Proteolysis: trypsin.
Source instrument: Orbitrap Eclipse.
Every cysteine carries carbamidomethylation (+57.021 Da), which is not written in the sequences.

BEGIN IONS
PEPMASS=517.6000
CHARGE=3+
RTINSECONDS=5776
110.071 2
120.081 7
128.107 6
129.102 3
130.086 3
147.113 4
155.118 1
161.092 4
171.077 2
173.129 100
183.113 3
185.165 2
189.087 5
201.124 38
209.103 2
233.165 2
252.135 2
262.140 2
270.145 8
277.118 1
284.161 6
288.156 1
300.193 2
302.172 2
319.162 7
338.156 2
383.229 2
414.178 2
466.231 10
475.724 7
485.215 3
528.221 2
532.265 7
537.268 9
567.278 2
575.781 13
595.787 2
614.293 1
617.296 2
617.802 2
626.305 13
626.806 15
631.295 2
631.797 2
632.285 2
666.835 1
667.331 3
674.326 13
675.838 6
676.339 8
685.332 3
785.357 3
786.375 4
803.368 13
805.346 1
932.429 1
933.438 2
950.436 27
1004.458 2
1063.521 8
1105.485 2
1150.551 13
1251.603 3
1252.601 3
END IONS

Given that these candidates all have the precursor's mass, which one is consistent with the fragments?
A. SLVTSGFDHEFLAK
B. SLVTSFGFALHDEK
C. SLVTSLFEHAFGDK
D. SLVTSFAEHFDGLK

Chosen: C (SLVTSLFEHAFGDK).

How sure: 99%
Peak identities: immonium H 110.071, immonium F 120.081, y1-H2O 129.102, y1-NH3 130.086, y1 147.113, int(TS-CO) 161.092, int(TS-H2O) 171.077, a2 173.129, b2-H2O 183.113, int(TS) 189.087, b2 201.124, int(HA) 209.103, y2 262.140, int(VTS-H2O) 270.145, int(FE) 277.118, int(TSL-H2O) 284.161, int(VTS) 288.156, b3 300.193, int(TSL) 302.172, y3 319.162, b4-H2O 383.229, int(FEH) 414.178, y4 466.231, y8++ 475.724, int(FEHA) 485.215, y9++ 532.265, y5 537.268, y10++ 575.781, y11-H2O++ 617.296, y11++ 626.305, y11++ iso1 626.806, y12-H2O++ 666.835, y12-NH3++ 667.331, y6 674.326, y12++ 675.838, y12++ iso1 676.339, y7-H2O 785.357, y7 803.368, y8-H2O 932.429, y8 950.436, y9 1063.521, y10 1150.551, y11 1251.603, y11 iso1 1252.601